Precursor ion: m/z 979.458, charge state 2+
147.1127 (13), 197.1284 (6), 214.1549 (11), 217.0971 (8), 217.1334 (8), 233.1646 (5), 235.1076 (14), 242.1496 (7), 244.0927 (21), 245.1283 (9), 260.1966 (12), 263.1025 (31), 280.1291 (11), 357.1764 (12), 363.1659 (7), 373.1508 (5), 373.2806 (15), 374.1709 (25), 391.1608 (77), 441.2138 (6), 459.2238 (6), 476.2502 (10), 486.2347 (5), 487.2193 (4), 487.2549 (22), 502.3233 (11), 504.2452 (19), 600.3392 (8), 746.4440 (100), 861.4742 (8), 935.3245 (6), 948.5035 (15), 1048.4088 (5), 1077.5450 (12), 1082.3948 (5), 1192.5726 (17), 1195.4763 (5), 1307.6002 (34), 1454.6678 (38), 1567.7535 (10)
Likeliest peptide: FDQLFDDESDPFELLK
Match probability: 0.99
PTMs: none
Elemental formula: C90H128N18O31
Calculated mass: 1956.8993 Da
Cleavages seen: 13 of 15
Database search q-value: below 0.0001
From protein: SERPINE1 mRNA binding protein 1a (serbp1a, A0A8C4HD50)
Protein's organism: Dicentrarchus labrax
Measured neutral mass: 1956.901 Da
Explained peaks: 147.1127 is y1 | 214.1549 is internal-QL-CO | 217.1334 is internal-PF-CO | 235.1076 is a2 | 242.1496 is internal-QL | 244.0927 is internal-DQ | 245.1283 is internal-PF | 260.1966 is y2 | 263.1025 is b2 | 357.1764 is internal-DQL | 363.1659 is a3 | 373.1508 is b3-H2O | 373.2806 is y3 | 374.1709 is internal-PFE | 391.1608 is b3 | 476.2502 is a4 | 486.2347 is b4-H2O | 487.2193 is b4-NH3 | 487.2549 is internal-PFEL | 502.3233 is y4 | 504.2452 is b4 | 600.3392 is internal-PFELL | 746.4440 is y6 | 861.4742 is y7 | 948.5035 is y8 | 1077.5450 is y9 | 1192.5726 is y10 | 1307.6002 is y11 | 1454.6678 is y12 | 1567.7535 is y13

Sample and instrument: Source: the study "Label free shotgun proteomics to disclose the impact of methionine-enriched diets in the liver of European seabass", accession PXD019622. The material is from Dicentrarchus labrax. European seabass juveniles were fed plant-based diets with four dietary methionine levels (0.77%, 1%, 1.36% and 1.66% w/w; 1% is the reference diet) for 85 days in triplicate tanks. Liver proteomes of three fish per tank (nine per diet) were compared by label-free shotgun proteomics to assess the hepatic response to methionine supplementation. Peptides were generated by digestion with trypsin. Source instrument: Q Exactive.